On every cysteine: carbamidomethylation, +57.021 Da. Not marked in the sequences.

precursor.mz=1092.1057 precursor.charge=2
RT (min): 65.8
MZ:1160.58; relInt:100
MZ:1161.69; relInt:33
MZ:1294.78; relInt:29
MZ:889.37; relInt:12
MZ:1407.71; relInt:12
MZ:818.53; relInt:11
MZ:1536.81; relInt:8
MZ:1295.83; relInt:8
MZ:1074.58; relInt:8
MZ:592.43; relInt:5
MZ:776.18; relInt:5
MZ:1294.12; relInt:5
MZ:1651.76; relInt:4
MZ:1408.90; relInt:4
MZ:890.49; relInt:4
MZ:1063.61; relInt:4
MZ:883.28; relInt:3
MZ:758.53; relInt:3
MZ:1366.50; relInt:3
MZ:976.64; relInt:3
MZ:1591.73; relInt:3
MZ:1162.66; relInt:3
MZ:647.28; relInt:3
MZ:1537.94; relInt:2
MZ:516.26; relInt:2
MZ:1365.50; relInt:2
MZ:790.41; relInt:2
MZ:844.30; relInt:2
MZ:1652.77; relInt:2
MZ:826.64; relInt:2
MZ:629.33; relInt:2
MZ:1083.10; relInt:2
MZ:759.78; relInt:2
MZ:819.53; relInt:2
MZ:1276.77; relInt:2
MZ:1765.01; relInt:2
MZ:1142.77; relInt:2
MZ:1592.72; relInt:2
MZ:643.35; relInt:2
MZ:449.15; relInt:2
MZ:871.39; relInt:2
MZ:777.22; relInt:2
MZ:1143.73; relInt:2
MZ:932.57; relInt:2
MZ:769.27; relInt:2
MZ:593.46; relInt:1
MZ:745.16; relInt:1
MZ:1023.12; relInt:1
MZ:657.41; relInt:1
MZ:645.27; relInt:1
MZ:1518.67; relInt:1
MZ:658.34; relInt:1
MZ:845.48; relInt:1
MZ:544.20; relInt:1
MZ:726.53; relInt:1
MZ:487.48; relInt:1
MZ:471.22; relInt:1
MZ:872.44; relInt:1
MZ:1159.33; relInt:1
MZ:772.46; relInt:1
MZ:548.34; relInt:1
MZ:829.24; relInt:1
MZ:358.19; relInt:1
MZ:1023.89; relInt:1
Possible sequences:
  YGVVLDEIK(+6.02)PSSAPELQAVR(+6.02) 99%
Chemical formula: C85[13C]12H159N25O31 | Monoisotopic mass: 2182.2036 Da | Error: -3.1 ppm | From protein: Coatomer subunit epsilon (Cope, O89079) | Taxon: Mus musculus | Order not shown by the fragments: Y1-V4, I8-K9, S12-A13, P14-E15, L16-R20
Annotated peaks:
MZ:1160.58; relInt:100; label:y11
MZ:1161.69; relInt:33; label:y11 13C
MZ:1294.78; relInt:29; label:y12 or b12
MZ:889.37; relInt:12; label:b8 or y8
MZ:1407.71; relInt:12; label:y13
MZ:818.53; relInt:11; label:y7
MZ:1536.81; relInt:8; label:y14
MZ:1295.83; relInt:8; label:n/a
MZ:1074.58; relInt:8; label:n/a
MZ:592.43; relInt:5; label:y5
MZ:776.18; relInt:5; label:b7
MZ:1294.12; relInt:5; label:n/a
MZ:1651.76; relInt:4; label:y15
MZ:1408.90; relInt:4; label:y13 13C
MZ:890.49; relInt:4; label:n/a
MZ:1063.61; relInt:4; label:y10
MZ:883.28; relInt:3; label:y16++
MZ:758.53; relInt:3; label:b7-H2O
MZ:1366.50; relInt:3; label:n/a
MZ:976.64; relInt:3; label:y9
MZ:1591.73; relInt:3; label:b15
MZ:1162.66; relInt:3; label:n/a
MZ:647.28; relInt:3; label:b6
MZ:1537.94; relInt:2; label:y14 13C
MZ:516.26; relInt:2; label:n/a
MZ:1365.50; relInt:2; label:b13
MZ:790.41; relInt:2; label:n/a
MZ:844.30; relInt:2; label:n/a
MZ:1652.77; relInt:2; label:y15 13C
MZ:826.64; relInt:2; label:y15++
MZ:629.33; relInt:2; label:b6-H2O
MZ:1083.10; relInt:2; label:n/a
MZ:759.78; relInt:2; label:n/a
MZ:819.53; relInt:2; label:y7 13C
MZ:1276.77; relInt:2; label:n/a
MZ:1765.01; relInt:2; label:n/a
MZ:1142.77; relInt:2; label:n/a
MZ:1592.72; relInt:2; label:b15 13C
MZ:643.35; relInt:2; label:n/a
MZ:449.15; relInt:2; label:n/a
MZ:871.39; relInt:2; label:n/a
MZ:777.22; relInt:2; label:b7 13C
MZ:1143.73; relInt:2; label:n/a
MZ:932.57; relInt:2; label:n/a
MZ:769.27; relInt:2; label:n/a
MZ:593.46; relInt:1; label:y5 13C
MZ:745.16; relInt:1; label:n/a
MZ:1023.12; relInt:1; label:n/a
MZ:657.41; relInt:1; label:n/a
MZ:645.27; relInt:1; label:n/a
MZ:1518.67; relInt:1; label:n/a
MZ:658.34; relInt:1; label:n/a
MZ:845.48; relInt:1; label:n/a
MZ:544.20; relInt:1; label:n/a
MZ:726.53; relInt:1; label:n/a
MZ:487.48; relInt:1; label:n/a
MZ:471.22; relInt:1; label:n/a
MZ:872.44; relInt:1; label:n/a
MZ:1159.33; relInt:1; label:n/a
MZ:772.46; relInt:1; label:n/a
MZ:548.34; relInt:1; label:n/a
MZ:829.24; relInt:1; label:n/a
MZ:358.19; relInt:1; label:n/a
MZ:1023.89; relInt:1; label:n/a

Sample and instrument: The sample is from Mus musculus. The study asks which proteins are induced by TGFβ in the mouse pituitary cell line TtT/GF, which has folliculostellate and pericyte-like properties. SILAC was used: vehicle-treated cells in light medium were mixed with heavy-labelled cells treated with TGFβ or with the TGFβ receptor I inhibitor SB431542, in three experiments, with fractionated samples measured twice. Recorded for this sample: strain: TtT/GF; material: cultured cells; silac mix: vehicle (light) and TGFβ (heavy); fraction: fraction 4. For digestion, trypsin was used. The mass spectrometer was LTQ Orbitrap. Fragment masses are of low resolution, good to about 0.5 m/z.